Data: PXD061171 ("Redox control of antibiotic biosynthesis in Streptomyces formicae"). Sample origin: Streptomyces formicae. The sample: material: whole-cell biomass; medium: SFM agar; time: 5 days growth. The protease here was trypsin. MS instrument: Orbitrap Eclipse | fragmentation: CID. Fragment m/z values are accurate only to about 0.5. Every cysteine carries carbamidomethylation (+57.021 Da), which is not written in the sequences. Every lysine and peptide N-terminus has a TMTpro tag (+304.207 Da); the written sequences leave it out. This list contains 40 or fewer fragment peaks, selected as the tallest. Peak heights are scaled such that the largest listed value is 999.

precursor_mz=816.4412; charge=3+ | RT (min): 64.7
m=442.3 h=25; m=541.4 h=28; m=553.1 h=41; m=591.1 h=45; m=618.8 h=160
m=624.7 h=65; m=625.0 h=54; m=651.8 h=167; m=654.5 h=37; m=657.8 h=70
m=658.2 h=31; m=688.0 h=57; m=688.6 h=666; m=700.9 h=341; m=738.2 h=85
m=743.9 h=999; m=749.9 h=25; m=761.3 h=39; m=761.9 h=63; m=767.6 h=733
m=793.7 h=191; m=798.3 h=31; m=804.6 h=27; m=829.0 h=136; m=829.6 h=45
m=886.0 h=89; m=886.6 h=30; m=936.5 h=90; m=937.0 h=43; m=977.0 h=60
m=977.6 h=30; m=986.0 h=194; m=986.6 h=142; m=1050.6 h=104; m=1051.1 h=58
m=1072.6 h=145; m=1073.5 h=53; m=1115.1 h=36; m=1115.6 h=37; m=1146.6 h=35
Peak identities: 743.9 b14+++ or y11-H2O++, 767.6 b15+++, 688.6 b6++, 700.9 b13+++, 986.0 b12++, 793.7 b8++, 1072.6 y10, 829.0 b9++, 1050.6 b13++, 936.5 b11++, 886.0 b10++, 1073.5 y10 iso1, 654.5 b3, 1115.1 b14++, 541.4 b2, 442.3 b1
What it could be:
- HVLCEKPLANTVEEAE	99%
PTMs: only the fixed ones
Chemical formula: C94[13C]14H177N23[15N]4O34S
Calculated mass: 2446.3023 Da
Matched intensity: 73%
From protein: Oxidoreductase (KY5_6929, A0A291QK96)
Taxon: Streptomyces formicae
Precursor neutral mass: 2446.302 Da
Specificity: one end was not made by the enzyme
Residues whose order the peaks leave open: C4-K6, P7-L8